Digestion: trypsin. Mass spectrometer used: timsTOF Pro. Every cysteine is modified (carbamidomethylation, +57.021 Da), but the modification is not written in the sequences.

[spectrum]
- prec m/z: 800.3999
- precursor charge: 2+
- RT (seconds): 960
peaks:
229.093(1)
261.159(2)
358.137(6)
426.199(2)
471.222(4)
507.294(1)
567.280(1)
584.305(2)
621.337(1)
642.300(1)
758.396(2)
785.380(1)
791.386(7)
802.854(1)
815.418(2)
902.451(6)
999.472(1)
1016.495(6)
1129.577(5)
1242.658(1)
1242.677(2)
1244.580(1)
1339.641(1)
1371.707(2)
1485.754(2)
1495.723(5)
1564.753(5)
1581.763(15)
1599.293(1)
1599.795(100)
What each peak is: y(3) = 261.159 | y(5) = 507.294 | y(6) = 621.337 | y(7) = 758.396 | y(8) = 815.418 | y(9) = 902.451 | y(10) = 1016.495 | y(11) = 1129.577 | y(12) = 1242.658 | y(13) = 1371.707 | y(14) = 1485.754 | b(2) = 229.093 | b(3) = 358.137 | b(4) = 471.222 | b(5) = 584.305 | b(7) = 785.380 | b(12) = 1339.641 | y(10)-NH3 = 999.472 | b(5)-NH3 = 567.280 | precursor = 1599.795
Putative peptide: NNELLNSGHNFVGGK (0.99)
PTMs: none | Mass error: +3.2 ppm | Explained intensity: 79% | Cleavages seen: 11 of 14 | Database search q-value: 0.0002 | Taxon: Plasmodium berghei